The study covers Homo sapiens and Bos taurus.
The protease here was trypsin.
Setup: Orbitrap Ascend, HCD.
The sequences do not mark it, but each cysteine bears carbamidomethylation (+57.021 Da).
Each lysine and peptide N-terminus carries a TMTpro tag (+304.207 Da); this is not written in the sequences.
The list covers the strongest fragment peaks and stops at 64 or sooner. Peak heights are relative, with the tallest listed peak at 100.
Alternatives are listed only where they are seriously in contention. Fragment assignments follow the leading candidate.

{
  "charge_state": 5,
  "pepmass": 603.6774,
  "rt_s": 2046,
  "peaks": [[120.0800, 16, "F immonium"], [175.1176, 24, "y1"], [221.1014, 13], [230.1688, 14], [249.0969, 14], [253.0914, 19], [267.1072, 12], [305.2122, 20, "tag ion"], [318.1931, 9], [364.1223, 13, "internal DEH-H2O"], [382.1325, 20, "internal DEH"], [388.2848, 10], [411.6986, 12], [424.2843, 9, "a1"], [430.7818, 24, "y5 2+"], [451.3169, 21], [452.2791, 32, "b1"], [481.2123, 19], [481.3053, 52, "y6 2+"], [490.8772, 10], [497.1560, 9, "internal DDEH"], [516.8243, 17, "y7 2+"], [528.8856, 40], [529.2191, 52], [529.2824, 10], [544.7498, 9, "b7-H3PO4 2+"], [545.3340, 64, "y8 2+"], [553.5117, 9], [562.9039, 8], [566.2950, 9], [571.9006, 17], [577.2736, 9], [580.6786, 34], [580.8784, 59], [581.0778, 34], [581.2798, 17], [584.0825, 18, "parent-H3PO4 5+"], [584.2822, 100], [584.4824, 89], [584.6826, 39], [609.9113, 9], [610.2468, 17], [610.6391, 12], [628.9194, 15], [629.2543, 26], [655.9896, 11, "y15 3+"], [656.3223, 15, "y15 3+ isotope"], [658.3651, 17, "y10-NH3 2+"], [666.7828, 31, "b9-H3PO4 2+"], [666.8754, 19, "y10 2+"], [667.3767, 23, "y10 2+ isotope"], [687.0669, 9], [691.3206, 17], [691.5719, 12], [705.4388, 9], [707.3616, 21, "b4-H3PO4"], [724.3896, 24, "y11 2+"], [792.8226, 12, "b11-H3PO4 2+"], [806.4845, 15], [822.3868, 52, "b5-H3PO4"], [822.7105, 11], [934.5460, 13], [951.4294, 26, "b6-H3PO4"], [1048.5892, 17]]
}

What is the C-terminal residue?
Arginine (R)

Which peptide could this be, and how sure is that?
FAS(+79.97)DDEHDEHDENGATGPVKR, very strong, 99%

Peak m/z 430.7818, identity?
The annotation at m/z 430.7818 is y5 2+, which stands for the last 5 residues (GPVKR), charge 2+.

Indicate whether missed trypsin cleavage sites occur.
Count: 1. Location: after K20.

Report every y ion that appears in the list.
y1, y5, y6, y7, y8, y10, y11 and y15.